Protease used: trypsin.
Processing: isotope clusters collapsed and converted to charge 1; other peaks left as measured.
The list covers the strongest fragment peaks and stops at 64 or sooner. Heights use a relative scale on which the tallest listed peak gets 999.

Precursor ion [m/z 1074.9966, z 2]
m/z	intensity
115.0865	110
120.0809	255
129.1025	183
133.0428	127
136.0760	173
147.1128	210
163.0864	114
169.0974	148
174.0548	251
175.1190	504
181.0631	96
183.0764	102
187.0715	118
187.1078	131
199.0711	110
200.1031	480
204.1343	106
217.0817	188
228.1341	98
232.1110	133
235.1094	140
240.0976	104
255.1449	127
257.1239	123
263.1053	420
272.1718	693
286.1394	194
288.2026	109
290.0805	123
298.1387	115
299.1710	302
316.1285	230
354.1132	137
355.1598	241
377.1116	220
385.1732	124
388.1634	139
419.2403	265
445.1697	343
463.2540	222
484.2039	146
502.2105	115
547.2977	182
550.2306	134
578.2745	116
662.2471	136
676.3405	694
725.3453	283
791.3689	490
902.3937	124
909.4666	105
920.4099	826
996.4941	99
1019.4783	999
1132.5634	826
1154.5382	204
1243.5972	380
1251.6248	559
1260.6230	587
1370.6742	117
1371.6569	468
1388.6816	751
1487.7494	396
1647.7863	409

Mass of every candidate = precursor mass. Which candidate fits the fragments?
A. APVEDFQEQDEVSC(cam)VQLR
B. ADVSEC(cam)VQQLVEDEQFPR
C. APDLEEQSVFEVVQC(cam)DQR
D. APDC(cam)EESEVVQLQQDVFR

B

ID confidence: firm
Peaks accounted for:
* 120.0809 = imm(F)
* 133.0428 = imm(C(cam))
* 169.0974 = VS-H2O internal
* 175.1190 = y(1)+
* 187.0715 = b(2)+
* 187.1078 = VS internal
* 199.0711 = SE-H2O internal
* 217.0817 = SE internal
* 228.1341 = VQ internal
* 255.1449 = y(2)-NH3+
* 257.1239 = QQ internal
* 272.1718 = y(2)+
* 286.1394 = b(3)+
* 290.0805 = EC(cam) internal
* 355.1598 = b(4)-H2O+
* 377.1116 = SEC(cam) internal
* 388.1634 = C(cam)VQ internal
* 419.2403 = y(3)+
* 484.2039 = b(5)-H2O+
* 502.2105 = b(5)+
* 547.2977 = y(4)+
* 662.2471 = b(6)+
* 676.3405 = y(5)+
* 791.3689 = y(6)+
* 902.3937 = y(7)-H2O+
* 920.4099 = y(7)+
* 1019.4783 = y(8)+
* 1132.5634 = y(9)+
* 1243.5972 = y(10)-NH3+
* 1260.6230 = y(10)+
* 1370.6742 = y(11)-H2O+
* 1371.6569 = y(11)-NH3+
* 1388.6816 = y(11)+
* 1487.7494 = y(12)+
* 1647.7863 = y(13)+